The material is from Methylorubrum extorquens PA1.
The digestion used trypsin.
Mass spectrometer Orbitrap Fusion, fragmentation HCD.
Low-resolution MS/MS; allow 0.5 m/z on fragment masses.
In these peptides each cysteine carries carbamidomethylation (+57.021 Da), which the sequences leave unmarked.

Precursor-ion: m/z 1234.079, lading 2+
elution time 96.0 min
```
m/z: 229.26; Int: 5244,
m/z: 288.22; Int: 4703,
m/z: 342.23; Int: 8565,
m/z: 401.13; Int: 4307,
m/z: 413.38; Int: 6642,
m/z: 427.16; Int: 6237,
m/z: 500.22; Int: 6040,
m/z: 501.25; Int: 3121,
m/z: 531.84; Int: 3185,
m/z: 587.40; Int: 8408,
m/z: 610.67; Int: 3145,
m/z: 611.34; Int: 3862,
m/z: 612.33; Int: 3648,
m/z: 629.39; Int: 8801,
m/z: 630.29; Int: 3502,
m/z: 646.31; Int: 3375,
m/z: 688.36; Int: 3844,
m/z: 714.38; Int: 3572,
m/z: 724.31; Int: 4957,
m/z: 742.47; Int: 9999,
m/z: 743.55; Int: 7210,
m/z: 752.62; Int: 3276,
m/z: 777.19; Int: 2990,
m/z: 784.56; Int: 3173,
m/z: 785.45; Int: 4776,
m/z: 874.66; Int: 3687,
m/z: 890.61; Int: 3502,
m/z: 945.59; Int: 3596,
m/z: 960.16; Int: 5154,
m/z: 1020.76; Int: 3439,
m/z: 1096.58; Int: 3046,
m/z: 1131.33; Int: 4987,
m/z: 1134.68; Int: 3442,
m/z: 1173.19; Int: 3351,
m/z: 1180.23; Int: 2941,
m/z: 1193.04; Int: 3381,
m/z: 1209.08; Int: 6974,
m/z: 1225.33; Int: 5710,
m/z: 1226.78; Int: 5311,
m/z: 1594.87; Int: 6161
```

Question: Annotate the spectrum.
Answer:
288.22: y2
587.40: y5
688.36: y6
1134.68: y10
1594.87: y14
229.26: b2
342.23: b3
413.38: b4
629.39: b6
742.47: b7
611.34: b6-18
500.22: y4 or b5
1225.33: parent-18(2+)
630.29: b6 isotope

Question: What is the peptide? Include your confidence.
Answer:
#1 DLLASELMPYAESETETSPDLR [very strong, 99%]